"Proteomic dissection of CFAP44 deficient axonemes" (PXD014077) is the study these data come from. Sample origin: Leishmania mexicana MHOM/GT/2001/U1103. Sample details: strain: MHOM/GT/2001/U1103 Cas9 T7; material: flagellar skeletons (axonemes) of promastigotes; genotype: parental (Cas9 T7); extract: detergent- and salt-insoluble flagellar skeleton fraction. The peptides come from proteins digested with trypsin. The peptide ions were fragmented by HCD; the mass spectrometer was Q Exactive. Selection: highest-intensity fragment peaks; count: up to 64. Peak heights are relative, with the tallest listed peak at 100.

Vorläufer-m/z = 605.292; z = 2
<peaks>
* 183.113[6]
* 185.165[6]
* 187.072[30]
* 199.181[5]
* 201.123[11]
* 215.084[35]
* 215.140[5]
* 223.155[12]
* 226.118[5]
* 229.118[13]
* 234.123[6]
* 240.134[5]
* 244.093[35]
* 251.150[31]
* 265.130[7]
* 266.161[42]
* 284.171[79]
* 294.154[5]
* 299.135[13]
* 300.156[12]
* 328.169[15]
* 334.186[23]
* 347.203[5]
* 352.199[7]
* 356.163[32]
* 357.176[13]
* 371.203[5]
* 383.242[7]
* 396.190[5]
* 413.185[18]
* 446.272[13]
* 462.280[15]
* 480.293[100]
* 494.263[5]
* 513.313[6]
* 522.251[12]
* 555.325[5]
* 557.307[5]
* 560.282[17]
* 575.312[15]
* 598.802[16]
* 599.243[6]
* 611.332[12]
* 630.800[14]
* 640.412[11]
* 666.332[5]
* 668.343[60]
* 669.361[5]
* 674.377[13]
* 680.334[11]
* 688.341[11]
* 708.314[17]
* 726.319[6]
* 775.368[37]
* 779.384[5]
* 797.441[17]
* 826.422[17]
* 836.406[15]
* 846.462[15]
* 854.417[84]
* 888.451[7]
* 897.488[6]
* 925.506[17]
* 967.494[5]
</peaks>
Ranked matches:
1. C[+39.9949]VIGEGMPVHK (75%)
2. another sequence or form (25%)
Peak identities: 187.072: internal GE, 215.084: a2, 244.093: internal GEG, 266.161: y2-H2O, 284.171: y2, 300.156: internal IGE, 328.169: a3, 334.186: internal PVH, 356.163: b3, 357.176: internal IGEG, 383.242: y3, 413.185: b4, 462.280: y4-H2O, 480.293: y4, 599.243: b6, 611.332: y5, 779.384: y7-H2O, 836.406: y8-H2O, 854.417: y8, 967.494: y9